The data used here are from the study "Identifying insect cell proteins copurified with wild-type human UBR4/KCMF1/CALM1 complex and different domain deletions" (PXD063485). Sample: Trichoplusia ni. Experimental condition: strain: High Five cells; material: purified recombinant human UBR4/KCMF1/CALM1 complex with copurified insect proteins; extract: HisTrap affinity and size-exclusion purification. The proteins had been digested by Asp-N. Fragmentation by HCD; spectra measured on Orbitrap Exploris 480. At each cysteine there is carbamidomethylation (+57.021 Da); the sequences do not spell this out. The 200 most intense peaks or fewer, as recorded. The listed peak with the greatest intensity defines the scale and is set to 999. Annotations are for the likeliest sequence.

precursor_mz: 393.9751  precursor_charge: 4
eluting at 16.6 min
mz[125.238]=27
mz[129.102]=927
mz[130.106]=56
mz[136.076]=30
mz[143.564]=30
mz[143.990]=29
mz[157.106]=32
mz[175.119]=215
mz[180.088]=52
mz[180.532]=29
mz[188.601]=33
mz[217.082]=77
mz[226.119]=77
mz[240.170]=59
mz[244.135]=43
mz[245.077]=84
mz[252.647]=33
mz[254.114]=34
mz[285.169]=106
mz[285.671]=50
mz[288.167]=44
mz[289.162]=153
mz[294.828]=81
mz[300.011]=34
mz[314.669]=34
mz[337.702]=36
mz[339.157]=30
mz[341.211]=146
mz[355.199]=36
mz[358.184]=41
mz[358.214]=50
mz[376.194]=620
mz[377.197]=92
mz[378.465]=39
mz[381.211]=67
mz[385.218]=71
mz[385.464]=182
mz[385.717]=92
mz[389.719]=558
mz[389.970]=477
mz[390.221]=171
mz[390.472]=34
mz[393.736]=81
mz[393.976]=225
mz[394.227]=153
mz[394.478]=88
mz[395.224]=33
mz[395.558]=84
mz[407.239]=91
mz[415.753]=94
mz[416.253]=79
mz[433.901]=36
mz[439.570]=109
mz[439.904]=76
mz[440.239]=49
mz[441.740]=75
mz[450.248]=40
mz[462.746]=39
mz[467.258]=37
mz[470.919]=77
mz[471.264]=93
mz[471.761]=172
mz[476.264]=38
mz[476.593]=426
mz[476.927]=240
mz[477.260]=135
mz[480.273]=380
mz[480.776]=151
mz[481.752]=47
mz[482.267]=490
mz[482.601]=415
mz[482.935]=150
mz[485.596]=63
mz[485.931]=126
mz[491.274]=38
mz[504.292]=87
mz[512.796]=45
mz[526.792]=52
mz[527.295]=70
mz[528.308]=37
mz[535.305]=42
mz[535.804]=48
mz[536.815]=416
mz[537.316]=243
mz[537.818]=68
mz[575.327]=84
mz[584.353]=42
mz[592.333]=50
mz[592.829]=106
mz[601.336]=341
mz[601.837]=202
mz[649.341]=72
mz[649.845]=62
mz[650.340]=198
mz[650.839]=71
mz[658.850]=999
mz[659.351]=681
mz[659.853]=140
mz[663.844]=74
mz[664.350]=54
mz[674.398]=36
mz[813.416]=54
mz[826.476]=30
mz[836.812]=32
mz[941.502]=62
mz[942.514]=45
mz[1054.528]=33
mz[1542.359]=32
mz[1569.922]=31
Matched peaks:
129.102  b2^2
175.119  y1
180.088  y3-NH3^2
188.601  y3^2
217.082  internal-DE-CO
240.170  b2-NH3
244.135  y4-NH3^2
245.077  internal-DE
252.647  y4^2
288.167  y5^2
289.162  y2
337.702  y6^2
355.199  b3-NH3
358.184  y3-H2O
358.214  y9^3
376.194  y3
377.197  y3+i
385.218  internal-ERV
389.719  p-NH3^4
389.970  p-NH3^4+i
390.221  p-NH3^4+2i
390.472  p-NH3^4+3i
393.976  p^4
394.227  p^4+i
394.478  p^4+2i
407.239  y7-NH3^2
415.753  y7^2
416.253  y7^2+i
439.570  y11^3
439.904  y11^3+i
440.239  y11^3+2i
441.740  b7-NH3^2
450.248  b7^2
471.264  y8-H2O^2
471.761  y8-NH3^2
480.273  y8^2
480.776  y8^2+i
482.267  y12^3
482.601  y12^3+i
482.935  y12^3+2i
491.274  b8-NH3^2
504.292  y4
526.792  b9-NH3^2
528.308  y9-NH3^2
535.305  b9^2
535.804  b9^2+i
536.815  y9^2
537.316  y9^2+i
537.818  y9^2+2i
575.327  y5
592.333  y10-H2O^2
592.829  y10-NH3^2
601.336  y10^2
601.837  y10^2+i
650.340  y11-NH3^2
650.839  y11-NH3^2+i
658.850  y11^2
659.351  y11^2+i
659.853  y11^2+2i
674.398  y6
Proposed sequence: KKDELERVAKSNR, probability 99%
Calculated mass: 1571.8744 Da | Share of listed intensity explained: 76% | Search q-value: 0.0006 | Observed mass: 1571.871 Da | Specificity: one end was not made by the enzyme